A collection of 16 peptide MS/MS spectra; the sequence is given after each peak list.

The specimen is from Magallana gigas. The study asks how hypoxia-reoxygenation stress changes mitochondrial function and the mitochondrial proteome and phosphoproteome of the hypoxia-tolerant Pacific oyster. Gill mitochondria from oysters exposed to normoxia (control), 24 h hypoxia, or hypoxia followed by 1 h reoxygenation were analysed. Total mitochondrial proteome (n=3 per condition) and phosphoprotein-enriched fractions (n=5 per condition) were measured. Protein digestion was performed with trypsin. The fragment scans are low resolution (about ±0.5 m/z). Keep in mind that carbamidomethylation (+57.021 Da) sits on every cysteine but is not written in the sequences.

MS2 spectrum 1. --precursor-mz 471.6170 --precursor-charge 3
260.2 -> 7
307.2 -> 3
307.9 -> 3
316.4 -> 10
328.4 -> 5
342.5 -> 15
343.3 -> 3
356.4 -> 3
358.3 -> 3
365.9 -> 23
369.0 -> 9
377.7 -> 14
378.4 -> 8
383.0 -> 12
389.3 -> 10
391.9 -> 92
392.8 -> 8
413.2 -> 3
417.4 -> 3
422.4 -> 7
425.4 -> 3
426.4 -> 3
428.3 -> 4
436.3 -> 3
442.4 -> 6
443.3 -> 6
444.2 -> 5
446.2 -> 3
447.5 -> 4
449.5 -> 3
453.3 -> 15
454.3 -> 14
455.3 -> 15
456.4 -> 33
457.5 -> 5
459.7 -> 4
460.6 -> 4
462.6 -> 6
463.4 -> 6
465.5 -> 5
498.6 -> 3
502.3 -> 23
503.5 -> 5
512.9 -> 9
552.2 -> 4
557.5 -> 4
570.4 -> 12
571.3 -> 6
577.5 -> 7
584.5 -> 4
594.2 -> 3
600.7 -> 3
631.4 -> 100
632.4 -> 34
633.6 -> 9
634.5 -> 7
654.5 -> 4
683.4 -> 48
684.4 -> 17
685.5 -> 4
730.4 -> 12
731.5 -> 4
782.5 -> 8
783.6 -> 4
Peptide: KNLVDLVELELK (99%)
Residues whose order the peaks leave open: K1-V4, L11-K12
Fragment assignments:
- 260.2: y2
- 316.4: y5++
- 342.5: b6++
- 365.9: y6++
- 383.0: b7-H2O++
- 389.3: y3
- 391.9: b7++
- 455.3: b4
- 456.4: b8++
- 502.3: y4
- 503.5: y4 M+1
- 512.9: b9++
- 570.4: b5
- 571.3: b5 M+1
- 631.4: y5
- 632.4: y5 M+1
- 683.4: b6
- 684.4: b6 M+1
- 730.4: y6
- 731.5: y6 M+1
- 782.5: b7
- 783.6: b7 M+1

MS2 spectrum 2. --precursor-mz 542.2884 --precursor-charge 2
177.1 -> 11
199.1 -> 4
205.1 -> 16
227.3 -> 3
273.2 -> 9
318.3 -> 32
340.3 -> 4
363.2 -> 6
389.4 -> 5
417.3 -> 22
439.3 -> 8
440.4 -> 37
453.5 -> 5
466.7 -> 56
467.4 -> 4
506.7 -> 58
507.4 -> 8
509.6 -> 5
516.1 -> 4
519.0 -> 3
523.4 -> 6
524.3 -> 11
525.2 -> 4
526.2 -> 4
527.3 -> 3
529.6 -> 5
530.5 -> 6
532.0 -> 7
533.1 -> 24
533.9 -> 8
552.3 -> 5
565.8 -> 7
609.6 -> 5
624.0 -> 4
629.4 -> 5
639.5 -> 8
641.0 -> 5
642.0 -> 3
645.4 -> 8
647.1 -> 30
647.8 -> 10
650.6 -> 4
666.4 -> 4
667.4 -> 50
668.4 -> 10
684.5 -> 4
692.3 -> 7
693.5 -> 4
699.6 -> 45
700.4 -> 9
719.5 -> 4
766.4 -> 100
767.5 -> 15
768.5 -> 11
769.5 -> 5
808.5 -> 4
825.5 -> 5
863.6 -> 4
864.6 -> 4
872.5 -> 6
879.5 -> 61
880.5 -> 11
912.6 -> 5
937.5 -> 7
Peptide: GFIVDLYEK (99%)
Residues whose order the peaks leave open: G1-F2
Fragment assignments:
- 177.1: a2
- 205.1: b2
- 318.3: b3
- 417.3: b4
- 439.3: y3
- 440.4: y7++
- 552.3: y4
- 645.4: b6
- 667.4: y5
- 668.4: y5 M+1
- 766.4: y6
- 767.5: y6 M+1
- 808.5: b7
- 879.5: y7
- 880.5: y7 M+1
- 937.5: b8

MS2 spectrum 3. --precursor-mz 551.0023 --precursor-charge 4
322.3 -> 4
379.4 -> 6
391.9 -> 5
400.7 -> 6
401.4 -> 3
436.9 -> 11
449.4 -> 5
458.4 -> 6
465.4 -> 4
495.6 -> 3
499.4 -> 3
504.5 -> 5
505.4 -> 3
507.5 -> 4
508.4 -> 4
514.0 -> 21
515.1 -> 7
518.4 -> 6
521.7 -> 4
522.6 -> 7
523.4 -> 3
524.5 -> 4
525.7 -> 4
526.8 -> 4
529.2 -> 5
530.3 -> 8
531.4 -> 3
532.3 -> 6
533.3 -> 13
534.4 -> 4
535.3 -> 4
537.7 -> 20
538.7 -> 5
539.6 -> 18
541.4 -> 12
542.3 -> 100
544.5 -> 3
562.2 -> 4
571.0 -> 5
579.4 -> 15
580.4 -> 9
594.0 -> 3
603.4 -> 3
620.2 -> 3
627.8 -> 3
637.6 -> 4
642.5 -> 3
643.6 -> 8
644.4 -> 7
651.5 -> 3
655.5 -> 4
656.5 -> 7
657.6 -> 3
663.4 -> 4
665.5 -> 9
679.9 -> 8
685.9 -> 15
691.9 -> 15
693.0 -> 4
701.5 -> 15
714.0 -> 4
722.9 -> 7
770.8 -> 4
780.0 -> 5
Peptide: YRGHENDGLDEDHTAKSEK (99%)
Residues whose order the peaks leave open: Y1-D7, G8-D10, E11-D12, T14-E18
Fragment assignments:
- 436.9: b7++
- 579.4: b10++
- 643.6: b11++ or b5
- 663.4: y6
- 665.5: y12++
- 685.9: b18+++
- 701.5: b12++

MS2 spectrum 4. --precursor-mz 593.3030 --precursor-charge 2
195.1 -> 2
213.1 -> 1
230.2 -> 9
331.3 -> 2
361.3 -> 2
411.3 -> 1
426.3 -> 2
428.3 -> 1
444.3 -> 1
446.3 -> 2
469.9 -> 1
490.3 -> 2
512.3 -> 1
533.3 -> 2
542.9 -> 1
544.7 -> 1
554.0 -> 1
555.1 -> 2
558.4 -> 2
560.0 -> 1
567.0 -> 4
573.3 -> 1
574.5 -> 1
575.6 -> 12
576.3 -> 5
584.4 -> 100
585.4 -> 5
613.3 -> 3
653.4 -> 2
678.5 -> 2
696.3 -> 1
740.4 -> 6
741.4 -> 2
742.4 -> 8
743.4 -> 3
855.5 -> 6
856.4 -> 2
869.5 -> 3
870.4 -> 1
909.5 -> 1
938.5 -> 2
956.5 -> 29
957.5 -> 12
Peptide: TQTIETTTYK (99%)
Residues whose order the peaks leave open: T1-Q2, T6-K10
Fragment assignments:
- 230.2: b2
- 426.3: b4-H2O
- 584.4: precursor-H2O++
- 613.3: y5
- 742.4: y6
- 743.4: y6 M+1
- 855.5: y7
- 856.4: y7 M+1
- 938.5: y8-H2O
- 956.5: y8
- 957.5: y8 M+1

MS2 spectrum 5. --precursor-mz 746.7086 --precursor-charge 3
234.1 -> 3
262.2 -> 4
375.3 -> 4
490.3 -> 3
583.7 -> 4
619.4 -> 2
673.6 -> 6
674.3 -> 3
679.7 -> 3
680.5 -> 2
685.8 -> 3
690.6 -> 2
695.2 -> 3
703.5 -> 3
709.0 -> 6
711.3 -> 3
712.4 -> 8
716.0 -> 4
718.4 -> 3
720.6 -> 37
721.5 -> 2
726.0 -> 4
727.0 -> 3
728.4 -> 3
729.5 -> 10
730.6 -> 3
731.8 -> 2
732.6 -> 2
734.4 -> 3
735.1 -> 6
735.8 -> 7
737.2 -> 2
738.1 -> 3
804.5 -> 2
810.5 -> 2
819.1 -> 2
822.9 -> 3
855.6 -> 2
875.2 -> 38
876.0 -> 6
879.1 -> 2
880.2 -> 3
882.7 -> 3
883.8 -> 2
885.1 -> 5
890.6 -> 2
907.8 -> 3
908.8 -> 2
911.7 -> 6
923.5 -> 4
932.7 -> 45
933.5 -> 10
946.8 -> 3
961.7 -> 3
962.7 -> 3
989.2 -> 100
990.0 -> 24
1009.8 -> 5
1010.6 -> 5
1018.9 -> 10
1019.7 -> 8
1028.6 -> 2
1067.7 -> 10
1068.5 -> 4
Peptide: NFLDPSEIFKGEIEETIEK (90%)
Residues whose order the peaks leave open: N1-F2, D4-S6, I8-E14, E15-K19
Fragment assignments:
- 234.1: a2
- 262.2: b2
- 375.3: b3
- 619.4: y5
- 674.3: b6
- 718.4: y12++
- 875.2: y15++ or b15++
- 932.7: y16++
- 989.2: y17++

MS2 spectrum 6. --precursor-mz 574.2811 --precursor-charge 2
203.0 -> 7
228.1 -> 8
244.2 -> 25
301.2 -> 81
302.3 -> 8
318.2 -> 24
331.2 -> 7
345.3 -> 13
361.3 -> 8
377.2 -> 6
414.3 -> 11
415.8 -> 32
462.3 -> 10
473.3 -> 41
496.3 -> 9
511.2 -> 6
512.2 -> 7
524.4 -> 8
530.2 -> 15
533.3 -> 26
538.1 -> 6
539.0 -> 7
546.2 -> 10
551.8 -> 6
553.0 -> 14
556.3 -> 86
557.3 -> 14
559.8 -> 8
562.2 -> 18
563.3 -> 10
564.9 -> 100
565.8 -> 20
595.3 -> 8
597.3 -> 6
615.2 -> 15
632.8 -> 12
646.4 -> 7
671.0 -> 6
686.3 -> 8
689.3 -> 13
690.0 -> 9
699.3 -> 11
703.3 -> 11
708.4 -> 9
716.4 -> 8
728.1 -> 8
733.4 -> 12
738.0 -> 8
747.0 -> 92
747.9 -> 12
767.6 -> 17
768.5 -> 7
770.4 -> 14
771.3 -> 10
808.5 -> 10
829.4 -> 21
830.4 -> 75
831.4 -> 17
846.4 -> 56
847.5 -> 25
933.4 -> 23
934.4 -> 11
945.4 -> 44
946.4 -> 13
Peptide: AMDPSIATWR (99%)
Residues whose order the peaks leave open: W9-R10
Fragment assignments:
- 203.0: b2
- 318.2: b3
- 361.3: y2
- 415.8: y7++
- 462.3: y3
- 473.3: y8++
- 533.3: y4
- 539.0: y9++
- 564.9: precursor-H2O++
- 597.3: b6-H2O
- 615.2: b6
- 646.4: y5
- 686.3: b7
- 733.4: y6
- 830.4: y7
- 831.4: y7 M+1
- 945.4: y8
- 946.4: y8 M+1

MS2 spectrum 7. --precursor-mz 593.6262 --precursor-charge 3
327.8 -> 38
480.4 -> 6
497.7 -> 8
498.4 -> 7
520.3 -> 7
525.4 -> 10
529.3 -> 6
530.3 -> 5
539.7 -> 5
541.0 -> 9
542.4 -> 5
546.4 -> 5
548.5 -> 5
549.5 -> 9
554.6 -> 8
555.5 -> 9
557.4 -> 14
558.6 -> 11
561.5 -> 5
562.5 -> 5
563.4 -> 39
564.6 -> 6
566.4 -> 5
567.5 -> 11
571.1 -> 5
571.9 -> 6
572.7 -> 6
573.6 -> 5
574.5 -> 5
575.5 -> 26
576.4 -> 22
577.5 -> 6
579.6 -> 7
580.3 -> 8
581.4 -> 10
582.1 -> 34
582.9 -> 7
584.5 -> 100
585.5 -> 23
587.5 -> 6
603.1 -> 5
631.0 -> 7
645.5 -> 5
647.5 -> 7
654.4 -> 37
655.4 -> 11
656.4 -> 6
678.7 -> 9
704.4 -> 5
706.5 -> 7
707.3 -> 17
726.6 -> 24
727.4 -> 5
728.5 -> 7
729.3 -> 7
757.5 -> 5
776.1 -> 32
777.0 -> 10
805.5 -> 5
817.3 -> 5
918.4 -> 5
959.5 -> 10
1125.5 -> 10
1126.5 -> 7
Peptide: IIHQCLNDMPPGEVR (90%)
Residues whose order the peaks leave open: I1-D8, P11-R15
Fragment assignments:
- 327.8: y6++
- 497.7: b8++
- 555.5: y10-H2O++
- 557.4: y5
- 563.4: b9++
- 654.4: y6
- 655.4: y6 M+1
- 1125.5: b9
- 1126.5: b9 M+1

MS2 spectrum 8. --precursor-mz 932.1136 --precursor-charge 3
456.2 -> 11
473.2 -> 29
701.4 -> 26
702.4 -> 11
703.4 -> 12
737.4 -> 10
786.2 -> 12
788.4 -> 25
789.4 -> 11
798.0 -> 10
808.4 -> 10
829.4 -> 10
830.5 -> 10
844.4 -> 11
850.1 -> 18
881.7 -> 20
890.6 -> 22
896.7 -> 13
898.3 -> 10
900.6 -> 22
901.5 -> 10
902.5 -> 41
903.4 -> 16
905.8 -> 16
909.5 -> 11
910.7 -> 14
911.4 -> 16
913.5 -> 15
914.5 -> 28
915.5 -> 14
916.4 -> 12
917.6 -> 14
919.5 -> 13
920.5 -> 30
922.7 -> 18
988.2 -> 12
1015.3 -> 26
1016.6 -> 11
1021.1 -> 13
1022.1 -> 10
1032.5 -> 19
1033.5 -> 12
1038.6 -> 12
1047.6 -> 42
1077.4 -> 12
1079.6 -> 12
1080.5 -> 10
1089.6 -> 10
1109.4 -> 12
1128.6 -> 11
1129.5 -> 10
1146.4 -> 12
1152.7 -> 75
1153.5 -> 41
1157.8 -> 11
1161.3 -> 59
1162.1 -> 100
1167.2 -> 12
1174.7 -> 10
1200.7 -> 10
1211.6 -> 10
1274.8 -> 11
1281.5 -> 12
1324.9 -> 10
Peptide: STANVPEGYISWDDLMLNSPAADISK (90%)
Residues whose order the peaks leave open: S1-V5, P6-Y9, S11-M16, P20-A22, D23-K26
Fragment assignments:
- 473.2: b5
- 701.4: y7
- 702.4: y7 M+1
- 788.4: y8
- 789.4: y8 M+1
- 890.6: b16++
- 902.5: y9
- 903.4: y9 M+1
- 919.5: b9
- 1032.5: b10
- 1033.5: b10 M+1
- 1038.6: b19-H2O++
- 1047.6: b19++
- 1128.6: y11-H2O
- 1152.7: y21-H2O++
- 1161.3: y21++
- 1167.2: b22++

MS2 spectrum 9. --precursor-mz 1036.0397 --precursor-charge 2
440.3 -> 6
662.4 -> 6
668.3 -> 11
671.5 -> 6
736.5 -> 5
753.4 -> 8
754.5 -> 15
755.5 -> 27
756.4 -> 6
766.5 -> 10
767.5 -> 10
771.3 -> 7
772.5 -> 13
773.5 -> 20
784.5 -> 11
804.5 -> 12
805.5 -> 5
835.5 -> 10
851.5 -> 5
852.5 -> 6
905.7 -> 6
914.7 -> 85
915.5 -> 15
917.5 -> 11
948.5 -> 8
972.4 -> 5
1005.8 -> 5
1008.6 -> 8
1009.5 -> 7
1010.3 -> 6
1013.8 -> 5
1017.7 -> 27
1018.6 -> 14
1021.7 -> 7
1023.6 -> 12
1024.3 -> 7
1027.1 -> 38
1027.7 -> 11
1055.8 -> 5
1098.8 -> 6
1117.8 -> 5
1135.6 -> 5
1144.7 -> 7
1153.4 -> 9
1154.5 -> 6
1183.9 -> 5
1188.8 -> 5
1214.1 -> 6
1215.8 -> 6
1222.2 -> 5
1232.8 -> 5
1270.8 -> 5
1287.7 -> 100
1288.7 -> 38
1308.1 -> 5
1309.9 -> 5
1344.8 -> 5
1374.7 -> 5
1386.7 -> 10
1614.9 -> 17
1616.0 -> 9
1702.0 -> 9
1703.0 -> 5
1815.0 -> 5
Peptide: QQISPMVPEILSSVDASAAK (90%)
Residues whose order the peaks leave open: P5-M6, P8-I10, S12-K20
Fragment assignments:
- 440.3: b4-NH3
- 668.3: b6-NH3
- 766.5: b7-H2O
- 784.5: b7
- 835.5: y9
- 851.5: y17++
- 948.5: y10
- 1027.1: precursor-H2O++
- 1270.8: y13-NH3
- 1287.7: y13
- 1288.7: y13 M+1
- 1386.7: y14
- 1614.9: y16
- 1616.0: y16 M+1
- 1702.0: y17
- 1703.0: y17 M+1
- 1815.0: y18

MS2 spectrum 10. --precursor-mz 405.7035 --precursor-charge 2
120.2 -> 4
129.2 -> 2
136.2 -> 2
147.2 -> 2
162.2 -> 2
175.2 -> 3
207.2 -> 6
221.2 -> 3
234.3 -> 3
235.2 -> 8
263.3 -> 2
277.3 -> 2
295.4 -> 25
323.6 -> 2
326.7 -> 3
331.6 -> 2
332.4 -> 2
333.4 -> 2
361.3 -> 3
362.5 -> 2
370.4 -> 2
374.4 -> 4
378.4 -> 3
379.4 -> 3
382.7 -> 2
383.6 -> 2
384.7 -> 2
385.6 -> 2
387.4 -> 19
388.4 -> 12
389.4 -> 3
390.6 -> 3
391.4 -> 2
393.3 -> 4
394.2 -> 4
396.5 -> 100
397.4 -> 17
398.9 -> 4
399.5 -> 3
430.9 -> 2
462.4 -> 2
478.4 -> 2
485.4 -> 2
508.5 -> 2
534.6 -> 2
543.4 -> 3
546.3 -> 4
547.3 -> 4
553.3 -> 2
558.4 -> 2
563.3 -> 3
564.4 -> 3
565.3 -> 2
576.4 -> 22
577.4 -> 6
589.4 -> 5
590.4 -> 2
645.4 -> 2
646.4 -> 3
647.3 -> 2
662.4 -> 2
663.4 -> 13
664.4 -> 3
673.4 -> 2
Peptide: FSNEVSK (99%)
Residues whose order the peaks leave open: N3-E4
Fragment assignments:
- 147.2: y1
- 207.2: a2
- 234.3: y2
- 235.2: b2
- 333.4: y3
- 396.5: precursor-H2O++
- 576.4: y5
- 577.4: b5
- 663.4: y6
- 664.4: b6

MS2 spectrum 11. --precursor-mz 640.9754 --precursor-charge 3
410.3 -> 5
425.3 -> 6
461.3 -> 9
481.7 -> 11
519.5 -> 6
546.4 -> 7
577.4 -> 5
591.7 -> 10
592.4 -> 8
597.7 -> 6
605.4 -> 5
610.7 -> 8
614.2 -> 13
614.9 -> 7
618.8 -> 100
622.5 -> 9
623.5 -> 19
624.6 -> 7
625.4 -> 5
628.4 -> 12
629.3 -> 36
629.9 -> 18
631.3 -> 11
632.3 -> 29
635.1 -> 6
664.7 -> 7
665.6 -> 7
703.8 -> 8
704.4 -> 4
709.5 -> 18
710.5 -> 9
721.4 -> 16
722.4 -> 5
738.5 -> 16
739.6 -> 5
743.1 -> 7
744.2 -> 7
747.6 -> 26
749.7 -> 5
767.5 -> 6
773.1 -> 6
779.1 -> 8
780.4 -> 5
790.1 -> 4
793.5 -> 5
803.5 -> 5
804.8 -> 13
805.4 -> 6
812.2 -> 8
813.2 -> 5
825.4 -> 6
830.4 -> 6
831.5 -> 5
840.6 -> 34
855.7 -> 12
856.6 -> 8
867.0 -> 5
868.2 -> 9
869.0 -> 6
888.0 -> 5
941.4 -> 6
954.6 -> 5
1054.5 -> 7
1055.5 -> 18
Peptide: QLADSWEELKEMTANR (99%)
Residues whose order the peaks leave open: Q1-L2, W6-E7, L9-K10, T13-R16
Fragment assignments:
- 410.3: b4-H2O
- 461.3: y4
- 481.7: y8++
- 546.4: y9++
- 665.6: b11++
- 703.8: y11++
- 721.4: y6
- 722.4: y6 M+1
- 738.5: y12-H2O++
- 747.6: y12++
- 804.8: y13++
- 830.4: b7
- 840.6: y14++

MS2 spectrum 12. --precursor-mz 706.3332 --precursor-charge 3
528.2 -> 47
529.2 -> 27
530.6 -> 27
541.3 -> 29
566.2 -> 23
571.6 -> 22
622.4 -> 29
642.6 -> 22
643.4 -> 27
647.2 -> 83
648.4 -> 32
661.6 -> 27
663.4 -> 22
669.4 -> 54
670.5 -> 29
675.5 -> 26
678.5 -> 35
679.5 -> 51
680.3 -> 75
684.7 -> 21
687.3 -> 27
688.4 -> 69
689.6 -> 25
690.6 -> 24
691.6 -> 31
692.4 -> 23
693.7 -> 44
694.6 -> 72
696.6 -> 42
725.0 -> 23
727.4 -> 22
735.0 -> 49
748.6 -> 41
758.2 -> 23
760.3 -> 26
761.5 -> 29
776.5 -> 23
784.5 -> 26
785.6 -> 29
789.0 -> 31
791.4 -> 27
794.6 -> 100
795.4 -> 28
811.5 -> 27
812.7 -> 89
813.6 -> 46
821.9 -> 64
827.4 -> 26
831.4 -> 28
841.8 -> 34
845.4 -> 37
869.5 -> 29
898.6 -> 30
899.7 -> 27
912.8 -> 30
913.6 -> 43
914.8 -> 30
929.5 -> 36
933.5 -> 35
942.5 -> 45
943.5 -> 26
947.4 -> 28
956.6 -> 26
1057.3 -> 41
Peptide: LTNVLQDYLDDFNMNSSK (99%)
Residues whose order the peaks leave open: L1-V4, N15-K18
Fragment assignments:
- 541.3: b5
- 566.2: y5
- 669.4: b6
- 670.5: b6 M+1
- 680.3: y6
- 725.0: y12++
- 776.5: b13++
- 784.5: b7
- 789.0: y13++
- 827.4: y7
- 841.8: b14++
- 845.4: y14++
- 942.5: y8 or b16++
- 947.4: b8
- 1057.3: y9

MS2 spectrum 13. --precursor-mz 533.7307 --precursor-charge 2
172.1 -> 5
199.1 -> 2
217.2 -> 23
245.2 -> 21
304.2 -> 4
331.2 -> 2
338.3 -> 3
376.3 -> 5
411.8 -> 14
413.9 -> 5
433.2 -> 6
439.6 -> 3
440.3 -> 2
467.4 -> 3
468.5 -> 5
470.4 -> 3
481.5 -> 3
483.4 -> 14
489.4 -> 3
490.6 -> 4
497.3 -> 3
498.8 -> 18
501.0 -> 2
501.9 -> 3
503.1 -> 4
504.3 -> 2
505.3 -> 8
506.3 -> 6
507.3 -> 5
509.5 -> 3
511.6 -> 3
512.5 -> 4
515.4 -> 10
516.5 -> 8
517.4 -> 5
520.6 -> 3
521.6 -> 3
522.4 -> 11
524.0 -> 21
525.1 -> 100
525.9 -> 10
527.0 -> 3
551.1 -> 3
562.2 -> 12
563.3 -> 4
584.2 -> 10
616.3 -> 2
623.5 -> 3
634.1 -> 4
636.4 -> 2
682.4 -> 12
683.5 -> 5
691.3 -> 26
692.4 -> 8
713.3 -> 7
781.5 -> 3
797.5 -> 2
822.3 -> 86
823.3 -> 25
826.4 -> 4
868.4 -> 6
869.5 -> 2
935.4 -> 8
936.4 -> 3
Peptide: MLMEEEER (99%)
Residues whose order the peaks leave open: E7-R8
Fragment assignments:
- 217.2: a2
- 245.2: b2
- 304.2: y2
- 376.3: b3
- 411.8: y6++
- 433.2: y3
- 505.3: b4
- 525.1: precursor-H2O++
- 562.2: y4
- 563.3: y4 M+1
- 616.3: b5-H2O
- 691.3: y5
- 692.4: y5 M+1
- 822.3: y6
- 823.3: y6 M+1
- 935.4: y7
- 936.4: y7 M+1

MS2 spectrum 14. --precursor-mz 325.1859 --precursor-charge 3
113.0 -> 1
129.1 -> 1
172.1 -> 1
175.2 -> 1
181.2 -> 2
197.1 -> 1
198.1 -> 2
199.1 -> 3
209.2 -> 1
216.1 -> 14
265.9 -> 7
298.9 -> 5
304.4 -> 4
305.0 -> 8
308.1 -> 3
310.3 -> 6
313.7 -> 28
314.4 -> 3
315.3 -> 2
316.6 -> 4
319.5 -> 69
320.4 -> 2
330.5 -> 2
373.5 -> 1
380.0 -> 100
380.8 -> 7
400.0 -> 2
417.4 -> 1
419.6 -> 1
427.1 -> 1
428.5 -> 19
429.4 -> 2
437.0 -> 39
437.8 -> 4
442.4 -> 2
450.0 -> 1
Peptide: TNVEINKR (99%)
Residues whose order the peaks leave open: V3-E4, I5-R8
Fragment assignments:
- 198.1: b2-H2O
- 199.1: b2-NH3
- 216.1: b2
- 265.9: y4++
- 319.5: precursor-H2O+++
- 380.0: y6++
- 437.0: y7++

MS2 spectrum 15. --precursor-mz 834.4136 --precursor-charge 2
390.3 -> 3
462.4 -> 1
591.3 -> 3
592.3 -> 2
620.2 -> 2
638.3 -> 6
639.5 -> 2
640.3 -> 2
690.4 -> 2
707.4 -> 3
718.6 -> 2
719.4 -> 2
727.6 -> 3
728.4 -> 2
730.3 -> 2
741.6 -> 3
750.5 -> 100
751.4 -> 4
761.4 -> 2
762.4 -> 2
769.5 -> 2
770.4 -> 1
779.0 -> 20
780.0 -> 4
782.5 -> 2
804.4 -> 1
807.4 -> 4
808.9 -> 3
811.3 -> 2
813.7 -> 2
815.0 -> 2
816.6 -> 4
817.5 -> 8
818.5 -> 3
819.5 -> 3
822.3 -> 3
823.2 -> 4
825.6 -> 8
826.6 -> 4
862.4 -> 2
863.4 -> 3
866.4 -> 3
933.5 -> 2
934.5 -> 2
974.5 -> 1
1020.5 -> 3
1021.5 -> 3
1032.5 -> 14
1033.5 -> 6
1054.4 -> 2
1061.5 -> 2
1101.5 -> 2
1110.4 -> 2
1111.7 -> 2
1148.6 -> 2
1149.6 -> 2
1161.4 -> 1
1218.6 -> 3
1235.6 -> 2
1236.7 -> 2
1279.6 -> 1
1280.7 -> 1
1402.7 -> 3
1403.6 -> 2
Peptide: ITSMSQSATAVELSDK (90%)
Residues whose order the peaks leave open: I1-Q6, S7-A8, T9-V11, E12-K16
Fragment assignments:
- 591.3: y5
- 592.3: y5 M+1
- 620.2: a6
- 707.4: a7
- 825.6: precursor-H2O++
- 862.4: y8
- 1020.5: y10
- 1218.6: y12-NH3

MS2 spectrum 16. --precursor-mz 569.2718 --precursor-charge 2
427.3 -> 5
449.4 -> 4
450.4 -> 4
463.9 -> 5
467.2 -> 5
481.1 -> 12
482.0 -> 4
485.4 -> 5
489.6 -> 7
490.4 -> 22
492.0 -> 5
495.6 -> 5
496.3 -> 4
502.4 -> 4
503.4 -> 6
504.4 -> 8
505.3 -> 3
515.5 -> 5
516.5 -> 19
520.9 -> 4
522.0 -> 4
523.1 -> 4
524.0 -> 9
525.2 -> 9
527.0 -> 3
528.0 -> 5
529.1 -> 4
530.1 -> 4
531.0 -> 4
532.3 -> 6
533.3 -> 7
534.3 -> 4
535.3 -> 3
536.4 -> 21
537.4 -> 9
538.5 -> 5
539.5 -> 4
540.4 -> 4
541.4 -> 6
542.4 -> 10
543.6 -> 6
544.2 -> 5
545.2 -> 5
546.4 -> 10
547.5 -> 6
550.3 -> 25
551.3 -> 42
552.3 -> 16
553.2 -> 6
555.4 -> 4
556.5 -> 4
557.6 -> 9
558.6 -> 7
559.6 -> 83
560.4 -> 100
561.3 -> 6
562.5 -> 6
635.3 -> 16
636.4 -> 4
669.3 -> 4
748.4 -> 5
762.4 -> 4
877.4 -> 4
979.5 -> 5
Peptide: SASGSLGQSESK (90%)
Residues whose order the peaks leave open: S1-A2, S3-S5, G7-K12
Fragment assignments:
- 490.4: y10++
- 503.4: b6
- 542.4: b7-H2O
- 560.4: precursor-H2O++
- 635.3: y6
- 636.4: y6 M+1
- 748.4: y7
- 979.5: y10